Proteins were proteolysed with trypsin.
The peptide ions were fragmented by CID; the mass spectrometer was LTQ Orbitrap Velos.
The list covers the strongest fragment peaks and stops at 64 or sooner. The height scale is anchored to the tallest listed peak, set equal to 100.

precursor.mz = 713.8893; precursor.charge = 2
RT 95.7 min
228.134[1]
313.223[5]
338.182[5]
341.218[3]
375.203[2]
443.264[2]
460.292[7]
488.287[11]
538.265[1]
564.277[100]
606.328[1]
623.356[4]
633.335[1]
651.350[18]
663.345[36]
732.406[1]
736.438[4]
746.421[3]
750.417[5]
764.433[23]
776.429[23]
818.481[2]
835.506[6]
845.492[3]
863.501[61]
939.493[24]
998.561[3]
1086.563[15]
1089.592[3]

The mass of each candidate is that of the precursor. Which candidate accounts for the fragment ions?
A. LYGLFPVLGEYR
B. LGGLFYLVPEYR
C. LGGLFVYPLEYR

It's B: LGGLFYLVPEYR. Matched b and y ions: 2 for A, 13 for B and 8 for C.

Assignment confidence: 99%
Assignments:
- 338.182: y2
- 564.277: y4
- 663.345: y5
- 776.429: y6
- 939.493: y7
- 1086.563: y8
- 228.134: b3
- 341.218: b4
- 488.287: b5
- 651.350: b6
- 764.433: b7
- 863.501: b8
- 1089.592: b10
- 633.335: b6-H2O
- 746.421: b7-H2O
- 845.492: b8-H2O
- 313.223: a4
- 460.292: a5
- 623.356: a6
- 736.438: a7
- 835.506: a8
- 375.203: internal GGLF